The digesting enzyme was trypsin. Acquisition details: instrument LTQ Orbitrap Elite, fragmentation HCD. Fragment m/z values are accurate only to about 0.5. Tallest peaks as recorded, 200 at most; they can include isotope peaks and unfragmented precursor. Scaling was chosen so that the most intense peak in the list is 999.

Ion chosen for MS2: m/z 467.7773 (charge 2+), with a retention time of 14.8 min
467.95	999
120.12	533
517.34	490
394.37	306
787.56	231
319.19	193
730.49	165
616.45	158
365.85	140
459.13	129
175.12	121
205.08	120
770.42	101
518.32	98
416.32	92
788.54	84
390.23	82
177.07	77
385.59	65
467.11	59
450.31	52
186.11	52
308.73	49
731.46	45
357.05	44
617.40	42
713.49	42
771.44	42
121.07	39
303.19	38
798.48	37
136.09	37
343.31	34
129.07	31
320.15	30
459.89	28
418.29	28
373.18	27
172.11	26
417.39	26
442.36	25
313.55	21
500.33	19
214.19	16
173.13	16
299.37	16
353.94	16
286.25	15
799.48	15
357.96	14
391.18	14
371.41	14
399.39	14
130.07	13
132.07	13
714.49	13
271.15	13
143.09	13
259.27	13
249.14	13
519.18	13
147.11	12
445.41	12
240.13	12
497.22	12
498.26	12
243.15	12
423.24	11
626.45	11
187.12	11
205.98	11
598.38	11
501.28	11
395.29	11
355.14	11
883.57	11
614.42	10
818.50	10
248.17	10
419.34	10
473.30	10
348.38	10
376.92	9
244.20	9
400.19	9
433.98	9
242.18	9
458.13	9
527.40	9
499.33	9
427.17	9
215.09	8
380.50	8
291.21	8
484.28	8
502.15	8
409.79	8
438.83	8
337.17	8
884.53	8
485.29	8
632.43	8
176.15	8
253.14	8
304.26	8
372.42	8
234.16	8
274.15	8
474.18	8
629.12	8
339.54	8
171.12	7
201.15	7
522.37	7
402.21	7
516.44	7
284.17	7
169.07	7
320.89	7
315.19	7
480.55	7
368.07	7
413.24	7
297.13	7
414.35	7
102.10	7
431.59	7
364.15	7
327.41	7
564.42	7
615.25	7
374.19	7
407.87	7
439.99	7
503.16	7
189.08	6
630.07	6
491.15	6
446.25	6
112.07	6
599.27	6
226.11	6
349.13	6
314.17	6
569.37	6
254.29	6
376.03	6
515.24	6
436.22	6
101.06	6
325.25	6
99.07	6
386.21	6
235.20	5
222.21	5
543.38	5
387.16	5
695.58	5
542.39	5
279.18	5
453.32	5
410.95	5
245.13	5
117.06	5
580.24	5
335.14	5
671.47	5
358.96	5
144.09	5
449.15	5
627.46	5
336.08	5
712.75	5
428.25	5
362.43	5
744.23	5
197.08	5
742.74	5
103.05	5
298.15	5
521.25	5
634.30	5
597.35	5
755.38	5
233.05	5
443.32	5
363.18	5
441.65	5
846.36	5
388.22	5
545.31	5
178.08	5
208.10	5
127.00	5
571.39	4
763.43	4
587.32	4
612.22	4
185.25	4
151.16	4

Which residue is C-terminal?
Arginine, symbol R.

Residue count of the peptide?
8 residues long.

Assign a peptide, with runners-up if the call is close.
FGNVTLKR - 0.99

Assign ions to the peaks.
175.12: y_1+, 177.07: a_2+, 205.08: b_2+, 286.25: y_2-NH3+, 303.19: y_2+, 308.73: y_5++, 319.19: b_3+, 365.85: y_6++, 390.23: a_4+, 394.37: y_7++, 416.32: y_3+, 417.39: y_3+ M+1, 418.29: b_4+, 419.34: b_4+ M+1, 459.13: precursor-H2O++, 500.33: y_4-NH3+, 517.34: y_4+, 518.32: y_4+ M+1, 598.38: y_5-H2O+, 616.45: y_5+, 617.40: y_5+ M+1, 713.49: y_6-NH3+, 714.49: y_6-NH3+ M+1, 730.49: y_6+, 731.46: y_6+ M+1, 770.42: y_7-NH3+, 771.44: y_7-NH3+ M+1, 787.56: y_7+, 788.54: y_7+ M+1

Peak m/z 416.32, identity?
Peak at m/z 416.32, assigned y_3+: the last 3 residues (LKR), charge 1+.

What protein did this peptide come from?
Phage tail region protein (Ccel_1502, B8I228, Ruminiclostridium cellulolyticum), residues 60 to 67.

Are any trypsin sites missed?
1 in total, after K7.